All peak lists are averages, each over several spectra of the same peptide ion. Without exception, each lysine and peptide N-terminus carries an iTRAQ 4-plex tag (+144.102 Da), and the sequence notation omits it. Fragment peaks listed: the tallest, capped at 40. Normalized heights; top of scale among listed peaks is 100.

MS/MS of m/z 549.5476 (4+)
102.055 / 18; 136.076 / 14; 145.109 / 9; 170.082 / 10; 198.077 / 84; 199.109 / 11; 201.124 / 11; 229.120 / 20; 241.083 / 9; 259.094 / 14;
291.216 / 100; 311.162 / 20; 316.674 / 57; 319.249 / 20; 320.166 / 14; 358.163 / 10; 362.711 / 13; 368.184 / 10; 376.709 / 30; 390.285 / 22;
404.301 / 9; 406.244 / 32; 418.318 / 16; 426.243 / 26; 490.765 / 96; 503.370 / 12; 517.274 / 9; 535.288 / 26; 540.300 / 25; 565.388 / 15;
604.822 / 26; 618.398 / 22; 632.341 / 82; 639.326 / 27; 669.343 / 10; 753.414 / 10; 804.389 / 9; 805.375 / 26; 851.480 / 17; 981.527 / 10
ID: VEHEIVEVEEILPEDK
Estimated probability: 99%
Modifications: only the fixed ones; Molecular formula: C92[13C]6H159N21[15N]2O33; Order taken from the database: V1-E4
Fragment ions:
  102.055 E immonium
  145.109 cleaved tag
  201.124 internal-VE-CO
  229.120 internal-VE
  241.083 internal-EE-H2O
  259.094 internal-EE
  291.216 y(1)+
  311.162 b(4)-H2O++
  316.674 y(4)++
  320.166 b(4)++
  358.163 internal-EVE
  376.709 b(5)++
  406.244 y(2)+
  426.243 b(6)++
  490.765 b(7)++
  517.274 y(3)-H2O+
  535.288 y(3)+
  540.300 b(8)++
  604.822 b(9)++
  632.341 y(4)+
  639.326 b(4)+
  669.343 b(10)++
  851.480 b(6)+

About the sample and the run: This one is from Plasmodium falciparum. The fragmentation method was HCD.